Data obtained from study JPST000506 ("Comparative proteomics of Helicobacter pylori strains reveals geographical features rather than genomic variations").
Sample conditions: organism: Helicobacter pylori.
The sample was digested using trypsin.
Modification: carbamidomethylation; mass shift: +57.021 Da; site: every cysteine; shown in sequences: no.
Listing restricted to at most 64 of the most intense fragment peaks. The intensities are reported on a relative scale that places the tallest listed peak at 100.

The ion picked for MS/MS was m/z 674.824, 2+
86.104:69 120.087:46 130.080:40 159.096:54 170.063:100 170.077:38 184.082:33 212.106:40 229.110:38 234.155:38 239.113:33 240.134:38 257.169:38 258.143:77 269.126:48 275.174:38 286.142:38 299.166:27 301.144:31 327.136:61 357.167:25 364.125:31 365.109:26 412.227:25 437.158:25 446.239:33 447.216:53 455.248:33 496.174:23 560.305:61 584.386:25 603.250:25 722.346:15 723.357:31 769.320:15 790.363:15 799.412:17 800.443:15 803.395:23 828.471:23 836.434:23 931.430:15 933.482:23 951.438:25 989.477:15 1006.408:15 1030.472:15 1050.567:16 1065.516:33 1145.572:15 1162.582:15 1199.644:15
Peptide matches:
- WPNDLYLGDQK (very strong, 99%)
PTMs: none
Bond coverage: 8 of 10
Observed mass: 1347.633 Da
Fragment ions:
86.104 69 ?
120.087 46 ?
130.080 40 ?
159.096 54 a1
170.063 100 ?
170.077 38 ?
184.082 33 ?
212.106 40 ?
229.110 38 ?
234.155 38 ?
239.113 33 ?
240.134 38 ?
257.169 38 ?
258.143 77 y2-NH3
269.126 48 ?
275.174 38 y2
286.142 38 int LGD
299.166 27 ?
301.144 31 ?
327.136 61 ?
357.167 25 ?
364.125 31 ?
365.109 26 ?
412.227 25 ?
437.158 25 ?
446.239 33 ?
447.216 53 y4
455.248 33 ?
496.174 23 b4-NH3
560.305 61 y5
584.386 25 ?
603.250 25 ?
722.346 15 ?
723.357 31 y6
769.320 15 ?
790.363 15 ?
799.412 17 ?
800.443 15 ?
803.395 23 ?
828.471 23 ?
836.434 23 y7
931.430 15 ?
933.482 23 y8-H2O
951.438 25 y8
989.477 15 ?
1006.408 15 ?
1030.472 15 ?
1050.567 16 ?
1065.516 33 y9
1145.572 15 y10-NH3
1162.582 15 y10
1199.644 15 ?